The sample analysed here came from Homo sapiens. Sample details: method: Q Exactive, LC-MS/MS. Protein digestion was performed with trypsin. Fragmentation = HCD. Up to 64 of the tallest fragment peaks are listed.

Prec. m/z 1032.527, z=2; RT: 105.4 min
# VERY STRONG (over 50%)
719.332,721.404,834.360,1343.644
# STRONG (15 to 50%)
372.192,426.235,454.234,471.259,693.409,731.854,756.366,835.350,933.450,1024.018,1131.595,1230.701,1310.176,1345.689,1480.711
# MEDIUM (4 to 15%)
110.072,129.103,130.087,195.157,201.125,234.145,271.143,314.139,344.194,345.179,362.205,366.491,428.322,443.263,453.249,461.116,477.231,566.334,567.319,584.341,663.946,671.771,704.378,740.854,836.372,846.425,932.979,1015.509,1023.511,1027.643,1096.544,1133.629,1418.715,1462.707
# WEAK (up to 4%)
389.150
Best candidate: SLGNVIHPDVVVN(deam)GGQDQSK
ID confidence: 99%
Mods: deamidation on N13; Elemental formula: C87H142N26O32; Calculated mass: 2063.0283 Da; Explained intensity: 77%; Protein match: Isoleucine--tRNA ligase, mitochondrial (IARS2, Q9NSE4); Protein positions: 668-687; Taxon: Homo sapiens
Fragment matches:
y2 234.145
y3 362.205
y4 477.231
y7 719.332
y8 834.360
y13 1343.644
y14 1480.711
y14++ 740.854
b2 201.125
b4 372.192
b5 471.259
b6 584.341
b7 721.404
b11 1131.595
b12 1230.701
b13 1345.689
y1-H2O 129.103
y1-NH3 130.087
y3-H2O 344.194
y3-NH3 345.179
y14-H2O 1462.707
y14-H2O++ 731.854
b5-H2O 453.249
b5-NH3 454.234
b6-H2O 566.334
b6-NH3 567.319
b7-NH3 704.378
b10-NH3 1015.509
a5 443.263
a7 693.409
prec-H2O++ 1023.511
prec-NH3++ 1024.018
internal GNV 271.143
immonium H 110.072